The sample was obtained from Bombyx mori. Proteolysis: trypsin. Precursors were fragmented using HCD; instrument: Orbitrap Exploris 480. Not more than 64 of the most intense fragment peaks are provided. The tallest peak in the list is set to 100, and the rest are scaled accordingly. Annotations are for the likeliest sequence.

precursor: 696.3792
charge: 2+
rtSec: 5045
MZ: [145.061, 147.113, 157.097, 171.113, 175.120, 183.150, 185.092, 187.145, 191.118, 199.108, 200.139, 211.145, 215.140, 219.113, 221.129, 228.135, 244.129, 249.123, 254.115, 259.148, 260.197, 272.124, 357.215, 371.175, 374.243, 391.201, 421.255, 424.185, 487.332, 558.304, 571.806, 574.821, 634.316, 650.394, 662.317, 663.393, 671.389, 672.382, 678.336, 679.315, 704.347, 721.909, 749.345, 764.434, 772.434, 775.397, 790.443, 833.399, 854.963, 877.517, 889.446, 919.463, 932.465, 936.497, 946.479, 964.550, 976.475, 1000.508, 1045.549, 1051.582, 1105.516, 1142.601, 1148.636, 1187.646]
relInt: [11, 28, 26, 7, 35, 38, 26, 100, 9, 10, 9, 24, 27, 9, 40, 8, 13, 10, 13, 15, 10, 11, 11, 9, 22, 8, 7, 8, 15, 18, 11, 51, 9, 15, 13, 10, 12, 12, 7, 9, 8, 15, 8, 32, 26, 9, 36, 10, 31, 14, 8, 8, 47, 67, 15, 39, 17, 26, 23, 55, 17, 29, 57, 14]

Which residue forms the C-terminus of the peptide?
Lysine, i.e. K.

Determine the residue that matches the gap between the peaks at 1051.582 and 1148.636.
Gap: 97.054 | Match: proline (P) | Residue mass: 97.053

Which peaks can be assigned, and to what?
147.113 y1 +K
260.197 y2 +L
374.243 y3 +N
650.394 y5 +YI
764.434 y6 +N
877.517 y7 +L
964.550 y8 +S
1051.582 y9 +S
1148.636 y10 +P
574.821 y10++
145.061 b2 +SG
244.129 b3 +V
357.215 y3-NH3
1000.508 b10-H2O
254.115 int PSS-H2O
272.124 int PSS
391.201 int LNY
662.317 int PSSLNY

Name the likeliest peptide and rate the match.
1. SGVPSSLNYINLK, very high, 99%

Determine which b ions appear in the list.
b2 and b3.

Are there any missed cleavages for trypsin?
None.